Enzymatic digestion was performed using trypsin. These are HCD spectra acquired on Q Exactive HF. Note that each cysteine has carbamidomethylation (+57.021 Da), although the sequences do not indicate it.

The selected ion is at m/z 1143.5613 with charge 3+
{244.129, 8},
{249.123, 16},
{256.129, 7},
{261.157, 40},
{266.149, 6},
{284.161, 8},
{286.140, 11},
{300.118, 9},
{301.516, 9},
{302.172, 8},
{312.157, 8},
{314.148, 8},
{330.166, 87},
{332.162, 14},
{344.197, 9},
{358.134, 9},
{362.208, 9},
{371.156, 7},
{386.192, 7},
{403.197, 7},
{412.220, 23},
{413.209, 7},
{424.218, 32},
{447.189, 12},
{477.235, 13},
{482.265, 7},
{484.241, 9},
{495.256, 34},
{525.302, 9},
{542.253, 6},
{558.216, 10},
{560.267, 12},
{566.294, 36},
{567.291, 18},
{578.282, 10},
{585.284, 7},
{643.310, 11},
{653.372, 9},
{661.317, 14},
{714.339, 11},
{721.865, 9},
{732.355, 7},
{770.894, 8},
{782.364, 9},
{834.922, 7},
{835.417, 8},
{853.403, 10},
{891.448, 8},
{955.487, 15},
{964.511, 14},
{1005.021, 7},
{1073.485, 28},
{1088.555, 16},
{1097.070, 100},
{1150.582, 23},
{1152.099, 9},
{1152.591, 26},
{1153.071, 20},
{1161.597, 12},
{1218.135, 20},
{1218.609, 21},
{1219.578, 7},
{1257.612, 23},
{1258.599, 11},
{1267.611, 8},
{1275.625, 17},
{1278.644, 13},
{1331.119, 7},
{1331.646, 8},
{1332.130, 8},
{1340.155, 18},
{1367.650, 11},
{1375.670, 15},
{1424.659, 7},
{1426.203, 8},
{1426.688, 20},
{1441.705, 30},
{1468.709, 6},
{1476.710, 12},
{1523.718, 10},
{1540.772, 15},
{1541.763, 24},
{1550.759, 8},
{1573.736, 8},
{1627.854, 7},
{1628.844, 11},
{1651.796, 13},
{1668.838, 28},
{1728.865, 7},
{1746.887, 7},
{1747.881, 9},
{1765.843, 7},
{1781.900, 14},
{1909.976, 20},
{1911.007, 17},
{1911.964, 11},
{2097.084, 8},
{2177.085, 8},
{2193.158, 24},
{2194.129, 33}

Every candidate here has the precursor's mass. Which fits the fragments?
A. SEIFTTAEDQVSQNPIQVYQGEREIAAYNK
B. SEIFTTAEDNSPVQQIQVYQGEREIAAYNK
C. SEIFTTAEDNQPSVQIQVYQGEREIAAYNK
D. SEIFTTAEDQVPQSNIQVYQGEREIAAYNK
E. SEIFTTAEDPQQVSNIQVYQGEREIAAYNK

(C)
b and y ion matches: 23 for A, 25 for B, 28 for C, 23 for D and 23 for E.

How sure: 99%
Peak identities: 244.129 y2-NH3+ | 249.123 int FT | 261.157 y2+ | 266.149 int PSV-H2O | 284.161 int PSV | 302.172 a3+ | 312.157 b3-H2O+ | 330.166 b3+ | 344.197 int IFT-H2O | 358.134 int DNQ | 362.208 int IFT | 412.220 int QPSV | 424.218 y3+ | 477.235 b4+ | 495.256 y4+ | 525.302 int PSVQI | 560.267 b5-H2O+ | 566.294 y5+ | 567.291 y10-NH3++ | 578.282 b5+ | 661.317 b6-H2O+ | 732.355 b7-H2O+ | 770.894 y13++ | 834.922 y14++ | 835.417 y14++ 13C | 891.448 y15++ | 955.487 y16++ | 964.511 y8+ | 1005.021 y17++ | 1088.555 y19-NH3++ | 1097.070 y19++ | 1150.582 y10+ | 1152.099 y20-H2O++ | 1152.591 y20-NH3++ | 1218.135 y21++ | 1275.625 y22++ | 1278.644 y11+ | 1331.646 y23-NH3++ | 1340.155 y23++ | 1375.670 b24++ | 1424.659 y12-NH3+ | 1426.203 y25++ | 1441.705 y12+ | 1476.710 y26++ | 1540.772 y13+ | 1541.763 y27-NH3++ | 1651.796 y14-NH3+ | 1668.838 y14+ | 1781.900 y15+ | 1909.976 y16+ | 2193.158 y19+
Likely interfering peptide: VDALTTDDSILAGYASQEQYK [z=2] - 286.140 b3+ | 782.364 y6+ | 853.403 y7+ | 1073.485 y9+ | 1257.612 y11+